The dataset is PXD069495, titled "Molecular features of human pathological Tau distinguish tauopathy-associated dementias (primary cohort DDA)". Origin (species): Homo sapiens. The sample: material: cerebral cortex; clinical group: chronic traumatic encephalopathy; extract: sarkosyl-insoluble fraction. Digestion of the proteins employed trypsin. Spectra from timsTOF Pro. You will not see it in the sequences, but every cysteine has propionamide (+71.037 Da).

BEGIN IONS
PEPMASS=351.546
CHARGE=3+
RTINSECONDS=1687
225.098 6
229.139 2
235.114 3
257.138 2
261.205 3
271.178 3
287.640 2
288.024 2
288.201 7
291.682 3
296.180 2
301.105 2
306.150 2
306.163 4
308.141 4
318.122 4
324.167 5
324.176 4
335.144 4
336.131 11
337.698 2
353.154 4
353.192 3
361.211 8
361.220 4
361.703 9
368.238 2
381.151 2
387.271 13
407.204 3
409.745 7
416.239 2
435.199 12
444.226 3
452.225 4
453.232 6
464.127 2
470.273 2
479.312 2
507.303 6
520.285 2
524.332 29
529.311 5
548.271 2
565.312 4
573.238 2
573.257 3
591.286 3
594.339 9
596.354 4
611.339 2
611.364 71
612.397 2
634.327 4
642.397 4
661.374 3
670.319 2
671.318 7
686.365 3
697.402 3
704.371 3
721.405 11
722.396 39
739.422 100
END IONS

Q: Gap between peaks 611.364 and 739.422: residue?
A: The distance between the peaks is 128.058, which fits the residue mass of glutamine (Q), 128.059.

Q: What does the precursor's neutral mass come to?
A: The calculation (m/z − 1.00728) × 3 returns 1051.616 Da.

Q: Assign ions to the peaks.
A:
  225.098 int. SH
  271.178 y2-NH3
  288.201 y2
  324.167 int. SHV
  361.211 y6-H2O++
  361.703 y6-NH3++
  387.271 y3
  452.225 int. QSHV
  470.273 y8++
  507.303 y4-NH3
  524.332 y4
  594.339 y5-NH3
  611.364 y5
  721.405 y6-H2O
  722.396 y6-NH3
  739.422 y6

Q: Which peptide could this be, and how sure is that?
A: LSIQSHVIR, probability 0.99

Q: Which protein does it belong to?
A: Pyridoxal kinase (PDXK, O00764), residues 8 to 16.